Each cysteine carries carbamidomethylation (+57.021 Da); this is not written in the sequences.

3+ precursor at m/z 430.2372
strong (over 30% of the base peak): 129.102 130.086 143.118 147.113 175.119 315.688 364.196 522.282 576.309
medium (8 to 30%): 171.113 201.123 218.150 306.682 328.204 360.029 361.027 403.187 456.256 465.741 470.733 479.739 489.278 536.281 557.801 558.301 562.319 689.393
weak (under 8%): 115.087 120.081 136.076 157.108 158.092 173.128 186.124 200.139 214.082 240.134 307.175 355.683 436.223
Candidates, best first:
1) RLGERN[Deamidated]GSSLAK: 0.99
Modified residues: deamidation on N6; Bond coverage: 7 of 11; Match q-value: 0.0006; Protein: Histone H1.10 (H1-10, Q92522); Location: 58-69; Precursor neutral mass: 1287.690 Da
Assignments: 129.102 y1-H2O, 130.086 y1-NH3, 364.196 b6(2+), 147.113 y1, 479.739 b9(2+), 218.150 y2, 562.319 y6, 536.281 b10(2+), 470.733 b9-H2O(2+), 558.301 y11-H2O(2+) M+1, 201.123 y2-NH3, 306.682 b5(2+), 456.256 b4, 557.801 y11-H2O(2+), 355.683 b6-NH3(2+), 200.139 y2-H2O, 436.223 b8(2+)

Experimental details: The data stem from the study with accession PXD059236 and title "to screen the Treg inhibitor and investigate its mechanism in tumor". Sample source (organism): Homo sapiens. Conditions of this sample: strain: HEK293T expressing RUNX1-Clu-Myc; genotype: overexpression of RUNX1-Clu-Myc; treatment: MG132 then Lanatoside C; dose: MG132 5 µM; time: MG132 1 h, then Lanatoside C 6 h. For digestion, trypsin was used. Instrument = Orbitrap Fusion Lumos; fragmentation = HCD.